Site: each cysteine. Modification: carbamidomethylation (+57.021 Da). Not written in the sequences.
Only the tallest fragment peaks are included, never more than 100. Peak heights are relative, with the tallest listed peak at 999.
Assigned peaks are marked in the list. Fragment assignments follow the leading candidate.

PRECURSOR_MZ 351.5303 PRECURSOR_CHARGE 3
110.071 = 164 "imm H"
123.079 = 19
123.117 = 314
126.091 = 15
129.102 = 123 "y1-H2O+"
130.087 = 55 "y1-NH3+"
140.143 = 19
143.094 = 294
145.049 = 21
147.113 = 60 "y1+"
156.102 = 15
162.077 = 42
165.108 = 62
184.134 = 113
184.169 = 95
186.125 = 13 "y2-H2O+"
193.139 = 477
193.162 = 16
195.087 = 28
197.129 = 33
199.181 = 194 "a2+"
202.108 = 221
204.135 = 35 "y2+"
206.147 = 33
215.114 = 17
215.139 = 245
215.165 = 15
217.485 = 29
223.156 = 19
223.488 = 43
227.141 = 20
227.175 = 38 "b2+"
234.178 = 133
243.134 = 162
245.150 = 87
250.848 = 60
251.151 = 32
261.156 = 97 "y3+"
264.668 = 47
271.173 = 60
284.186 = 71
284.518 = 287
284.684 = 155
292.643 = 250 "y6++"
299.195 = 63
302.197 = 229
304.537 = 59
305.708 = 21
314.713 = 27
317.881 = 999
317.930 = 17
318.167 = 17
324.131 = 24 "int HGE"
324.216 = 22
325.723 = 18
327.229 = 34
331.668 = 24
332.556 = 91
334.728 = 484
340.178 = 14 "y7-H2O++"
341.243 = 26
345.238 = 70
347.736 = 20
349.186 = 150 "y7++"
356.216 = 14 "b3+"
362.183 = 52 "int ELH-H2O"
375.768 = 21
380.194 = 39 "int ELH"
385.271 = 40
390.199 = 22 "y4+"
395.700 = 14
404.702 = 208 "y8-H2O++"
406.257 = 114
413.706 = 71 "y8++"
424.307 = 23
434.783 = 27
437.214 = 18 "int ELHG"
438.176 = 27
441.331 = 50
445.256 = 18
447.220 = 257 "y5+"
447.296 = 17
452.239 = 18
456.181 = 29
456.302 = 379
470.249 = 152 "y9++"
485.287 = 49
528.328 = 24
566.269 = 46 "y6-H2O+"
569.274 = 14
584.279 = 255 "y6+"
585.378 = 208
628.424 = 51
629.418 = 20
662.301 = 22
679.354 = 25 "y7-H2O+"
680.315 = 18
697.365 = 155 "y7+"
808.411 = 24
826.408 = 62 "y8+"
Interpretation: LLELHGEGGK - 99%
Chemical formula: C46H77N13O15 | Calculated mass: 1051.5662 Da | Precursor mass error: +2.7 ppm | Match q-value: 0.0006 | Protein match: Small ribosomal subunit protein eS1 (BV898_15791, A0A9X6NEK7)

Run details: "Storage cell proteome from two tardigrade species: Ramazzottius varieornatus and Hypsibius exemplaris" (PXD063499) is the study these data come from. Organisms in this study: Ramazzottius varieornatus and Hypsibius exemplaris. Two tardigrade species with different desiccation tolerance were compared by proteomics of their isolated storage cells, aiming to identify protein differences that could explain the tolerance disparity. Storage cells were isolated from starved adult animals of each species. The sample: material: storage cells; treatment: starved 48 h. enzyme=trypsin. Instrument = Orbitrap Exploris 480; fragmentation = HCD.